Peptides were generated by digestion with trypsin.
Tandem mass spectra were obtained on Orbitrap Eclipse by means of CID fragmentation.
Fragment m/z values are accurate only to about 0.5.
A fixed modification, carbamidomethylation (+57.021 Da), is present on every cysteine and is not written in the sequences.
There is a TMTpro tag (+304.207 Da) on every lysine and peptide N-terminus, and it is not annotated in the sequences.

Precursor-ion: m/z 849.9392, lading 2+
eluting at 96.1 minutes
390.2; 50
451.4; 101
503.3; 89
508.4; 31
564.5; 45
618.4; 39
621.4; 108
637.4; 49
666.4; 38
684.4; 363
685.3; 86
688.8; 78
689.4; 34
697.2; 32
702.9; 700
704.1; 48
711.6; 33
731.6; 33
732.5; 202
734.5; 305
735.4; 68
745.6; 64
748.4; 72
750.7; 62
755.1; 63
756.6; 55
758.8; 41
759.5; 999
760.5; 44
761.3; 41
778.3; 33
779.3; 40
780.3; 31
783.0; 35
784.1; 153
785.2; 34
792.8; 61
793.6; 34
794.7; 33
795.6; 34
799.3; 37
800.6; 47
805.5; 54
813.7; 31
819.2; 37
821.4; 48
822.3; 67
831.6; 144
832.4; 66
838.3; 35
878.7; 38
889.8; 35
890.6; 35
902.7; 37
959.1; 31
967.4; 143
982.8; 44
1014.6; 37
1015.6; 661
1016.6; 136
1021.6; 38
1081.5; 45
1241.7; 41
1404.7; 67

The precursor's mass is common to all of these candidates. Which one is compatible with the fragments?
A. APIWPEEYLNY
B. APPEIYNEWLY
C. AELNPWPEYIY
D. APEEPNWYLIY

Option: C; peptide: AELNPWPEYIY.

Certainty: 99%
Assigned peaks:
618.4 b3
666.4 y5-H2O
684.4 y5
685.3 y5 13C
732.5 b4
967.4 y7
1015.6 b6
1016.6 b6 13C
1081.5 y8
1241.7 b8
1404.7 b9